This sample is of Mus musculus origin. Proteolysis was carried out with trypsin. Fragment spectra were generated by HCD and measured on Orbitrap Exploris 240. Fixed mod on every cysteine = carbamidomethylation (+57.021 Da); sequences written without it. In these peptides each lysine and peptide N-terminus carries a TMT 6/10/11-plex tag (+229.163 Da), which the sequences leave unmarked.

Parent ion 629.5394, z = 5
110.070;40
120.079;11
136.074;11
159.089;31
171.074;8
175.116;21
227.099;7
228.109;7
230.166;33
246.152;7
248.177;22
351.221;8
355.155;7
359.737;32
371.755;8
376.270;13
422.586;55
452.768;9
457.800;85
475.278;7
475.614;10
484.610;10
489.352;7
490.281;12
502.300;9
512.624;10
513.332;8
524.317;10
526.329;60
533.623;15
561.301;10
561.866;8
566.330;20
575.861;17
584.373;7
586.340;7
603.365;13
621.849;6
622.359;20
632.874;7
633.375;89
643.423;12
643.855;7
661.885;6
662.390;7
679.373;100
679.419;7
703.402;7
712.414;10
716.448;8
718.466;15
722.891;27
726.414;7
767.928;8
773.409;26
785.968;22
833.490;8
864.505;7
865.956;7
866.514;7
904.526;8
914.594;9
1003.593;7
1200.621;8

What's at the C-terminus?
Residue: arginine (R).

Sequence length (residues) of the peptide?
21 amino acid residues.

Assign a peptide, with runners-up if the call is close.
* KIVDHVDWM(ox)TSPEQVADSVKR (prob. 99%)

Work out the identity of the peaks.
m/z 175.116: y1
m/z 718.466: y4
m/z 359.737: y4^2
m/z 833.490: y5
m/z 904.526: y6
m/z 452.768: y6^2
m/z 1003.593: y7
m/z 502.300: y7^2
m/z 566.330: y8^2
m/z 679.373: y10^2
m/z 722.891: y11^2
m/z 773.409: y12^2
m/z 914.594: b4
m/z 457.800: b4^2
m/z 526.329: b5^2
m/z 351.221: b5^3
m/z 575.861: b6^2
m/z 633.375: b7^2
m/z 422.586: b7^3
m/z 726.414: b8^2
m/z 484.610: b8^3
m/z 533.623: b9^3
m/z 621.849: y9-H2O^2
m/z 227.099: int PE
m/z 355.155: int PEQ
m/z 110.070: imm(H)
m/z 159.089: imm(W)
m/z 230.166: tag ion

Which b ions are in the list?
b4, b5, b6, b7, b8 and b9.

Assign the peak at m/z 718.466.
The m/z 718.466 peak is y4, meaning the last 4 residues (SVKR), charge 1+.

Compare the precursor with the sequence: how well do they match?
Calculated m/z: 629.5483; error: -14.2 ppm.